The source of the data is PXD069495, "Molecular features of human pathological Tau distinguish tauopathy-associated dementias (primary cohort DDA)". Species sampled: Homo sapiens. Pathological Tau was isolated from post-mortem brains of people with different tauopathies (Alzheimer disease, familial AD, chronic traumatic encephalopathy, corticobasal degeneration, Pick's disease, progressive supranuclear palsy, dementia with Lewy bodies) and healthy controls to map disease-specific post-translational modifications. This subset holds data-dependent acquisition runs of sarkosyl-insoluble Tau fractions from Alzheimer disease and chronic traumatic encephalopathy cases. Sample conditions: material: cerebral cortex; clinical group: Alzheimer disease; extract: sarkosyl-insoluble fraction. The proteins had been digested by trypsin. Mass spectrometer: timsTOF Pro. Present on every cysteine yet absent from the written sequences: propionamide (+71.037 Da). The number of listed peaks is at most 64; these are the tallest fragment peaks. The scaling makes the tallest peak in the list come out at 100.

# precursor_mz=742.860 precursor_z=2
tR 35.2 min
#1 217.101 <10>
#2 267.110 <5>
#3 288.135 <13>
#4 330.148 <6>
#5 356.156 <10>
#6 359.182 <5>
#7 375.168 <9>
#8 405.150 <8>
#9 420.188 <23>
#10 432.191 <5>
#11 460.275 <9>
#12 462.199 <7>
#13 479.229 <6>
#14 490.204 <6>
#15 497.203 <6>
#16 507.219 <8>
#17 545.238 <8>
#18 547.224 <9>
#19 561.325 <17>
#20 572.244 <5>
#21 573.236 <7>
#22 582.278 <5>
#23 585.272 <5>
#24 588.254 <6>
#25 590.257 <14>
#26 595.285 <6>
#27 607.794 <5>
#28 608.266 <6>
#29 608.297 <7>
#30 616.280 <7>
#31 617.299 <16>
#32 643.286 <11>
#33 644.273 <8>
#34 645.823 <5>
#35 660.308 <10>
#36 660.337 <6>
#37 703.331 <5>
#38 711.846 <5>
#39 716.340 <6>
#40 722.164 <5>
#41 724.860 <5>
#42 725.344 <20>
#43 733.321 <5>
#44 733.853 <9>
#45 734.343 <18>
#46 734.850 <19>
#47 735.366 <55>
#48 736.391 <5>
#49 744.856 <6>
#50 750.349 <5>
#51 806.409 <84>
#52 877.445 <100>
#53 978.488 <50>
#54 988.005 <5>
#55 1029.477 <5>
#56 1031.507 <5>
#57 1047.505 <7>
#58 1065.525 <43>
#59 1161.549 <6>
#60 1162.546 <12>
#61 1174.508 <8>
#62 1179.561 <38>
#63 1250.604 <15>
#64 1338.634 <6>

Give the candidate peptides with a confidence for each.
FSANSTAACTELAK
Reliability: very high, 99%
Other possibilities: none close

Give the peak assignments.
460.275: y4 | 561.325: y5 | 735.366: y6 | 806.409: y7 | 877.445: y8 | 978.488: y9 | 1065.525: y10 | 1179.561: y11 | 1250.604: y12 | 420.188: b4 | 507.219: b5 | 608.266: b6 | 750.349: b8 | 1047.505: y10-18 | 1161.549: y11-18 | 1162.546: y11-17 | 617.299: y12-17^2 | 288.135: b3-18 | 590.257: b6-18 | 733.321: b8-17 | 733.853: prec-18^2 | 734.343: prec-17^2 | 734.850: prec-17^2 iso1

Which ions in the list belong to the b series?
b4, b5, b6 and b8.

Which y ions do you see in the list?
y4, y5, y6, y7, y8, y9, y10, y11 and y12.

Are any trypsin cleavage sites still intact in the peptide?
None were missed.

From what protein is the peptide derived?
Phosphoribosyl pyrophosphate synthase-associated protein 1 (PRPSAP1, Q14558), residues 11 to 24.